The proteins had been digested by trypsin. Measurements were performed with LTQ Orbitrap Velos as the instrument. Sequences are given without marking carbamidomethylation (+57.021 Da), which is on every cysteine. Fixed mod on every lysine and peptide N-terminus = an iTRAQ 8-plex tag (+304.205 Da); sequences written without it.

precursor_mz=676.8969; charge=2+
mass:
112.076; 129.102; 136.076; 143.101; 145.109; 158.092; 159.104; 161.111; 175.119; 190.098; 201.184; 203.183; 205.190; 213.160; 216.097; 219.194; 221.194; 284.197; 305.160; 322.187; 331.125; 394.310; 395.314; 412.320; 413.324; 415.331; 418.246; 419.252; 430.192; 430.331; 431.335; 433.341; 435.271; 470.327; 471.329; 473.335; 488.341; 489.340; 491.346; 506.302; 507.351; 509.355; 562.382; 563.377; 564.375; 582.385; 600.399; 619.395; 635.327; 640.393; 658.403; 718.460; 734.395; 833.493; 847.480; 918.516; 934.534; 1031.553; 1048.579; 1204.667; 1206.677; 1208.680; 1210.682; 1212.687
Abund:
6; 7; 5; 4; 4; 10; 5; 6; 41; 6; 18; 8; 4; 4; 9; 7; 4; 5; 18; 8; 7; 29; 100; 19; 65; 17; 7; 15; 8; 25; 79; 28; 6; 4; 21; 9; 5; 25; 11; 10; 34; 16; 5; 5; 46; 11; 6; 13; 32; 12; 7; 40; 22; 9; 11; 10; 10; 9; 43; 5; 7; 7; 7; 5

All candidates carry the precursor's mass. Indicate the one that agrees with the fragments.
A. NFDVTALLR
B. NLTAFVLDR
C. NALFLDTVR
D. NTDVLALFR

D, peptide NTDVLALFR. The counts of b and y ions that match are 3 for A, 3 for B, 3 for C and 13 for D.

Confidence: high
Ion assignments: 158.092 (y(1)-NH3) | 175.119 (y(1)) | 284.197 (int. VLA) | 305.160 (y(2)-NH3) | 322.187 (y(2)) | 418.246 (y(3)-NH3) | 419.252 (b(1)) | 435.271 (y(3)) | 506.302 (y(4)) | 619.395 (y(5)) | 635.327 (b(3)) | 718.460 (y(6)) | 734.395 (b(4)) | 833.493 (y(7)) | 847.480 (b(5)) | 918.516 (b(6)) | 934.534 (y(8))